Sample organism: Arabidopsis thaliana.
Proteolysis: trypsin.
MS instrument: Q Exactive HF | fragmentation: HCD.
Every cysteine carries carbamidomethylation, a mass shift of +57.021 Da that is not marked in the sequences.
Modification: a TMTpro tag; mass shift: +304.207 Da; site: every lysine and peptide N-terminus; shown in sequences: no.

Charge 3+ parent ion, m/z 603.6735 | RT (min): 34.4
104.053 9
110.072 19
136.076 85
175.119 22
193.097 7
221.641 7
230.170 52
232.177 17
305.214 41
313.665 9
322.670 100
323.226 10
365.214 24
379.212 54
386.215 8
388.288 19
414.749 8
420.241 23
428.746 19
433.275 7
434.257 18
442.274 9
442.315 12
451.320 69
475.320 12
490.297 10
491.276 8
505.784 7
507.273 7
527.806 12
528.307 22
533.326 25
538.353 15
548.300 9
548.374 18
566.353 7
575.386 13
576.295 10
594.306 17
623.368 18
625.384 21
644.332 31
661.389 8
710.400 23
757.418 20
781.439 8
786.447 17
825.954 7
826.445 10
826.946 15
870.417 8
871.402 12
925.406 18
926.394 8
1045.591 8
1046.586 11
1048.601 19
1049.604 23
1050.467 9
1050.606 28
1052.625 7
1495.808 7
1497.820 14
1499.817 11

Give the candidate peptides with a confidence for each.
1. HSDLVATASGDK	99%

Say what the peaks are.
- 110.072: imm. H
- 221.641: b1 2+
- 305.214: cleaved tag
- 313.665: b3-H2O 2+
- 322.670: b3 2+
- 379.212: b4 2+
- 428.746: b5 2+
- 442.274: b1
- 451.320: y1
- 505.784: b7-H2O 2+
- 623.368: y3
- 644.332: b3
- 710.400: y4
- 757.418: b4
- 781.439: y5

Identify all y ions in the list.
y1, y3, y4 and y5.

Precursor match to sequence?
The calculated m/z equals 603.6715; accordingly, the error equals +3.4 ppm.

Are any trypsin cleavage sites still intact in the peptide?
None.